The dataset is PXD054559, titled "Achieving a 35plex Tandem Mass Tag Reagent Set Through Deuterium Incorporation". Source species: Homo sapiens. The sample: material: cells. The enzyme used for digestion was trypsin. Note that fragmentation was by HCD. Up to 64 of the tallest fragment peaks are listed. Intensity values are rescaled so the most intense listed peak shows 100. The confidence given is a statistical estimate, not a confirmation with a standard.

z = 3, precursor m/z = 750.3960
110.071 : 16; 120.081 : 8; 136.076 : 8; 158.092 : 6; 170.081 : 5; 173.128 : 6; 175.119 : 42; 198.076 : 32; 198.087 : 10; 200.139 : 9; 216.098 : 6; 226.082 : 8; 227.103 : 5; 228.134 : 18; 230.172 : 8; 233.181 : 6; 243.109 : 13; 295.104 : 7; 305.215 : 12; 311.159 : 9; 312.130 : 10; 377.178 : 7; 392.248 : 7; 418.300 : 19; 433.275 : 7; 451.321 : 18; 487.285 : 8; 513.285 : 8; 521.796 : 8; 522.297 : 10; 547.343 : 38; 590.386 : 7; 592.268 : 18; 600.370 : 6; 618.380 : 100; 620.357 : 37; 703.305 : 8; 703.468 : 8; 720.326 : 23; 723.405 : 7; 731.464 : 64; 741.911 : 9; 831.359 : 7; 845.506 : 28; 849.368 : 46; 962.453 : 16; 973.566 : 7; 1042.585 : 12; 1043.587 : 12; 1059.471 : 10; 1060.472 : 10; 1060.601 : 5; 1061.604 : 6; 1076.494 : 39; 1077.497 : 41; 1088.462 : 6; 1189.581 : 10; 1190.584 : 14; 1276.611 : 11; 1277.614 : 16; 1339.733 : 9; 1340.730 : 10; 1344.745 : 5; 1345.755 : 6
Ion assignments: 175.119: y1 | 377.178: y3 | 592.268: y5 | 720.326: y6 | 849.368: y7 | 962.453: y8 | 1076.494: y9 | 1189.581: y10 | 1276.611: y11 | 418.300: b1 | 547.343: b2 | 618.380: b3 | 731.464: b4 | 845.506: b5 | 973.566: b6 | 1060.601: b7 | 158.092: y1-NH3 | 703.305: y6-NH3 | 831.359: y7-H2O | 1059.471: y9-NH3 | 600.370: b3-H2O | 1042.585: b7-H2O | 590.386: a3 | 703.468: a4 | 198.087: QS-H2O internal | 200.139: LN-CO internal | 216.098: QS internal | 228.134: LN internal | 243.109: NQ internal | 305.215: whole tag | 1043.587: b7-H2O M+1 | 1060.472: y9-NH3 M+1 | 1061.604: b7 M+1 | 1077.497: y9 M+1 | 1190.584: y10 M+1 | 1277.614: y11 M+1
Rank 1: (+304.21)-LEALNQSINIEQSQSDR
Confidence in the match: 99%
Molecular formula: C87[13C]7H158N26[15N]2O35 | Mass error: +1.9 ppm | Intensity explained: 71% | Organism: Homo sapiens | Precursor neutral mass: 2248.166 Da | Residues the ladder does not order: S13-Q14, S15-D16